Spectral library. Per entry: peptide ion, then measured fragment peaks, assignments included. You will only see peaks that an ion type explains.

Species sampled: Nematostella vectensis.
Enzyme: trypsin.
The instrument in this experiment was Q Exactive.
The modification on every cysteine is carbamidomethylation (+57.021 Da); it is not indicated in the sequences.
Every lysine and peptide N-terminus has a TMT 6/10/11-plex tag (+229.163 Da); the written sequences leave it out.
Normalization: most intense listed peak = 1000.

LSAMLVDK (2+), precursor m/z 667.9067
230.169  1000 <cleaved tag>
315.257  239 <a1>
343.252  340 <b1>
376.274  536 <y1>
402.290  23 <a2>
430.284  111 <b2>
473.325  47 <a3>
491.300  125 <y2>
501.321  142 <b3>
590.368  125 <y3>
604.365  37 <a4>
632.360  203 <b4>
703.452  91 <y4>
717.453  21 <a5>
745.443  178 <b5>
834.492  76 <y5>
844.511  108 <b6>
905.530  52 <y6>
959.537  201 <b7>
992.566  197 <y7>
Probability correct: 99%

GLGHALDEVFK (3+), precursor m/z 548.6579
102.055  12 <imm. E>
110.071  447 <imm. H>
120.081  55 <imm. F>
157.133  29 <internal AL-CO>
185.128  27 <internal AL>
201.123  22 <internal LD-CO>
229.118  40 <internal LD>
230.170  165 <cleaved tag>
245.076  35 <internal DE>
287.190  18 <b1>
300.155  21 <internal ALD>
324.194  11 <b5-H2O++>
344.144  10 <internal DEV>
358.159  14 <internal LDE>
372.280  15 <a2>
376.275  215 <y1>
400.274  39 <b2>
438.250  19 <b7-H2O++>
457.296  365 <b3>
523.343  405 <y2>
561.309  13 <b9++>
566.360  491 <a4>
594.354  1000 <b4>
622.411  115 <y3>
637.396  95 <a5>
665.391  436 <b5>
733.444  31 <y4-H2O>
751.453  92 <y4>
778.475  64 <b6>
848.467  10 <y5-H2O>
866.480  138 <y5>
893.503  386 <b7>
979.563  43 <y6>
994.551  36 <a8>
1004.533  11 <b8-H2O>
1022.545  101 <b8>
1050.600  16 <y7>
Probability correct: 99%

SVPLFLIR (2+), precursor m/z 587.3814
112.087  73 <imm. R-NH3>
120.081  608 <imm. F>
158.092  138 <y1-NH3>
175.118  1000 <y1>
183.148  76 <internal PL-CO>
199.180  67 <internal LI-CO>
211.143  129 <internal PL>
227.174  46 <internal LI>
230.169  727 <cleaved tag>
261.158  77 <internal LF>
271.175  195 <y2-NH3>
288.201  120 <y2>
317.200  457 <b1>
358.210  152 <internal PLF>
384.259  67 <y3-NH3>
388.274  211 <a2>
398.256  40 <b2-H2O>
401.285  44 <y3>
416.268  549 <b2>
471.294  134 <internal PLFL>
531.326  46 <y4-NH3>
548.350  47 <y4>
578.371  60 <precursor-H2O++>
584.375  58 <internal PLFLI>
598.409  69 <a4>
626.404  476 <b4>
661.431  40 <y5>
741.461  61 <y6-NH3>
745.476  148 <a5>
758.488  506 <y6>
773.471  718 <b5>
857.557  151 <y7>
886.555  348 <b6>
Probability correct: 99%

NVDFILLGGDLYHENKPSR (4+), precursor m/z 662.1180
110.071  141 <imm. H>
112.087  27 <imm. R-NH3>
120.081  357 <imm. F>
136.075  57 <imm. Y>
171.112  22 <internal LG>
175.118  78 <y1>
199.180  108 <internal IL-CO>
227.175  47 <internal IL>
230.076  53 <internal GGD>
230.169  102 <cleaved tag>
267.108  22 <internal HE>
342.175  16 <y3-NH3>
343.160  72 <internal LGGD>
344.212  52 <b1>
359.202  112 <y3>
415.286  18 <a2>
443.280  63 <b2>
558.306  686 <b3>
705.374  1000 <b4>
716.459  40 <y4>
790.463  82 <a5>
792.407  29 <y12-H2O++>
813.477  19 <y5-NH3>
818.457  692 <b5>
830.502  107 <y5>
848.949  16 <y13-H2O++>
903.546  16 <a6>
931.541  229 <b6>
942.517  20 <y6-NH3>
959.543  113 <y6>
1079.577  33 <y7-NH3>
1096.602  291 <y7>
1242.642  17 <y8-NH3>
1259.664  197 <y8>
1372.748  289 <y9>
1487.772  60 <y10>
1544.796  165 <y11>
1584.797  62 <y12-NH3>
1601.817  809 <y12>
1697.878  33 <y13-NH3>
1714.900  448 <y13>
1827.983  168 <y14>
Probability correct: 99%